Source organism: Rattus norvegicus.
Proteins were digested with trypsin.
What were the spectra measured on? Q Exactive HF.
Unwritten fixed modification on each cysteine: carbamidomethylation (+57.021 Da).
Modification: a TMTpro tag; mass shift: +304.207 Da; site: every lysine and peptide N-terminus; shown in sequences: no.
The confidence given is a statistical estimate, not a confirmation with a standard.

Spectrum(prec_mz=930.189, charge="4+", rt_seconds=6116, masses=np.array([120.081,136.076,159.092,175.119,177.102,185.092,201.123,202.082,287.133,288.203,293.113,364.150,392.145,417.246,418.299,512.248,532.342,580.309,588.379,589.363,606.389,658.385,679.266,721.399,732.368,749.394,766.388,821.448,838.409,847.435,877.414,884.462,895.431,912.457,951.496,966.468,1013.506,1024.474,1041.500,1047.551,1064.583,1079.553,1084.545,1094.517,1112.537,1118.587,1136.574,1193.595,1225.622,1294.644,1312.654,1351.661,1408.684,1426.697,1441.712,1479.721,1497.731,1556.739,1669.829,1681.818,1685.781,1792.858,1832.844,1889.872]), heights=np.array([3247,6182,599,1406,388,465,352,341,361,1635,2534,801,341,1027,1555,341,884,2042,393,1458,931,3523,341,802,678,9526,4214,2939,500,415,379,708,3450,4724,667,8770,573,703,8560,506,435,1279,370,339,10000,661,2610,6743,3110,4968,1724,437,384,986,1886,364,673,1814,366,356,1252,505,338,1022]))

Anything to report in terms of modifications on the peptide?
Modifications to report: none.

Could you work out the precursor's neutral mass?
3716.727 Da, where the mass equals 4 times (m/z − 1.00728).

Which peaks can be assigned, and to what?
| m/z | ion |
|---|---|
| 1112.54 | b7+ |
| 749.39 | b4+ |
| 966.47 | y7+ |
| 1041.50 | b6+ |
| 1193.60 | y10+ |
| 136.08 | imm. Y |
| 1294.64 | y11+ |
| 912.46 | b5+ |
| 766.39 | y5+ |
| 895.43 | y6+ |
| 120.08 | imm. F |
| 1225.62 | b8+ |
| 1136.57 | y9+ |
| 293.11 | internal YE |
| 580.31 | y4+ |
| 1441.71 | y12+ |
| 1556.74 | y13+ |
| 1312.65 | b9+ |
| 288.20 | y2+ |
| 418.30 | b1+ |
| 589.36 | b3+ |
| 175.12 | y1+ |
| 1079.55 | y8+ |
| 1685.78 | y14+ |
| 417.25 | y3+ |
| 1889.87 | y16+ |
| 1426.70 | b11+ |
| 532.34 | b2+ |
| 721.40 | a4+ |
| 364.15 | internal YEA |
| 884.46 | a5+ |
| 1024.47 | b6-NH3+ |
| 732.37 | b4-NH3+ |
| 1497.73 | b12+ |
| 159.09 | imm. W |
| 1013.51 | a6+ |
| 1351.66 | b10-H2O+ |
| 1408.68 | b11-H2O+ |
| 877.41 | y6-H2O+ |
| 1084.55 | a7+ |
| 1479.72 | b12-H2O+ |
| 287.13 | internal GGAT |
| 1681.82 | b14-H2O+ |
| 201.12 | internal LS |
| 392.15 | internal FED |
| 202.08 | internal SGG |
| 1094.52 | b7-H2O+ |
| 1832.84 | y15+ |

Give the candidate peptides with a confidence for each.
INGCYEALSGGATTEGFEDFTGGIAEWYELR 0.99